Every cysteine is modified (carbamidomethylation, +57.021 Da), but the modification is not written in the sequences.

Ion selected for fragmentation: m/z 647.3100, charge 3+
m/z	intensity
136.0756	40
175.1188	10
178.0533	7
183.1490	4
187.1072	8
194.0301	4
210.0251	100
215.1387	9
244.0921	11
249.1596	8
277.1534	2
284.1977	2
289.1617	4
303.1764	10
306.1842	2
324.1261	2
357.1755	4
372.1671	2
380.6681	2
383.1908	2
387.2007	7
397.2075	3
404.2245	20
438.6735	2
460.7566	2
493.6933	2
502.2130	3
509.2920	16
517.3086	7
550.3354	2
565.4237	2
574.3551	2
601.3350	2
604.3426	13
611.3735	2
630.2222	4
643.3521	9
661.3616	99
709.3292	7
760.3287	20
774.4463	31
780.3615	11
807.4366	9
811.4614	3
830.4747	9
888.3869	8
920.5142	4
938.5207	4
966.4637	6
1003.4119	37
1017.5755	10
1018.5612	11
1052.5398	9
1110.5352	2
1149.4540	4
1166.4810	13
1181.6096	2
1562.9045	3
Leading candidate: KDCNEIQDYLGSLTGAR, very strong
Modified residues: only the fixed ones | Formula: C80H130N24O30S | Mass error: -1.2 ppm | Matched intensity: 61% | Cleavages seen: 11 of 16 | Source protein: Glutaredoxin-1 (glrx-10, Q9N456) | Measured neutral mass: 1938.908 Da | Order not fixed by the main ion series: K1-E5, G15-A16
Peak assignments:
mz,ion
136.0756,immonium Y
175.1188,y1
215.1387,int LT
244.0921,int NE
249.1596,int YL-CO
277.1534,int YL
303.1764,y3
324.1261,b5²⁺
357.1755,int NEI
380.6681,b6²⁺
387.2007,y4-NH3
404.2245,y4
493.6933,b8-NH3²⁺
502.2130,b8²⁺
517.3086,y5
604.3426,y6
630.2222,b5-NH3
643.3521,y7-H2O
661.3616,y7
760.3287,b6
774.4463,y8
888.3869,b7
1003.4119,b8
1052.5398,y10
1149.4540,b9-NH3
1166.4810,b9

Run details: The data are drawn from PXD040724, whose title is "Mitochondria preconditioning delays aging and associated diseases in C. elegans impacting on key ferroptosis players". Source species: Caenorhabditis elegans. Sample conditions: material: whole worms; extract: tryptic digest of worm lysate. Proteolysis was carried out with trypsin. MS instrument: Q Exactive.